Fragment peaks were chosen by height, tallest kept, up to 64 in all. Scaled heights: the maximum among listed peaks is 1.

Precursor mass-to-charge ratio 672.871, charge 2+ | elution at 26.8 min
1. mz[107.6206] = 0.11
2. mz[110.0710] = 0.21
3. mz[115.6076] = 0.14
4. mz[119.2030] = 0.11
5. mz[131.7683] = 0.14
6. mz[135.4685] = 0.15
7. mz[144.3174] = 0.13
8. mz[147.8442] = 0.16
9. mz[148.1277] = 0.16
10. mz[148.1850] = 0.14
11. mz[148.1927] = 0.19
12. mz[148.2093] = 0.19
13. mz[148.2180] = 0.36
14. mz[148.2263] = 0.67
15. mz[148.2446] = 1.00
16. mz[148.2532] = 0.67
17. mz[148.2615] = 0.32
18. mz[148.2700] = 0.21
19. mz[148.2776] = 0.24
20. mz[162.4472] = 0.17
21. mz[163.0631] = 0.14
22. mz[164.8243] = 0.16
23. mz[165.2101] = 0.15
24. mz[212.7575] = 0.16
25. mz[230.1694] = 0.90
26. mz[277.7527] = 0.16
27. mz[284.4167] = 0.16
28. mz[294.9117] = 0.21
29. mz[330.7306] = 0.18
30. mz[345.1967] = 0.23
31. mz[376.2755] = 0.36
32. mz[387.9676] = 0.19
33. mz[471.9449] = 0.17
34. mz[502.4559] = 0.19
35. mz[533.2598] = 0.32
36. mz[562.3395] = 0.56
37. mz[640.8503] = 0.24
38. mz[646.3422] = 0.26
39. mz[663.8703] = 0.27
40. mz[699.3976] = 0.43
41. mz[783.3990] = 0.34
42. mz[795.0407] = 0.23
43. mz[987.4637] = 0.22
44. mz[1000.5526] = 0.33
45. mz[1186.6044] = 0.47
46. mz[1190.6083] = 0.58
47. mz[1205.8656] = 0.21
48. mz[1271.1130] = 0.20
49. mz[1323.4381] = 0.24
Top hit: [TMT6plex]-DGMLHGEK[TMT6plex]
Certainty: 0.99
Alternatives: none
Modified residues: a TMT 6/10/11-plex tag on the N-terminus and a TMT 6/10/11-plex tag on K8; Elemental formula: C52[13C]8H99N13[15N]2O17S; Bond coverage: 5 of 7; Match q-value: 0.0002; Protein match: Beta-2-glycoprotein 1 (APOH, A0ABI7X0V5); Protein positions: 288-295; Order not shown by the fragments: G2-M3, G6-E7
Ion assignments: 110.07 = H immonium, 230.17 = whole tag, 345.20 = b1, 376.28 = y1, 533.26 = b3, 562.34 = y3, 646.34 = b4, 663.87 = prec-H2O 2+, 699.40 = y4, 783.40 = b5, 1000.55 = y7

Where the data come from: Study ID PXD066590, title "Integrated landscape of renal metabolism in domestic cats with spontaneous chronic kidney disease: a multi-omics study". The specimen is from Felis catus. Sample details: material: kidney cortex. Protein cleavage by trypsin. The instrument in this experiment was Orbitrap Fusion Lumos.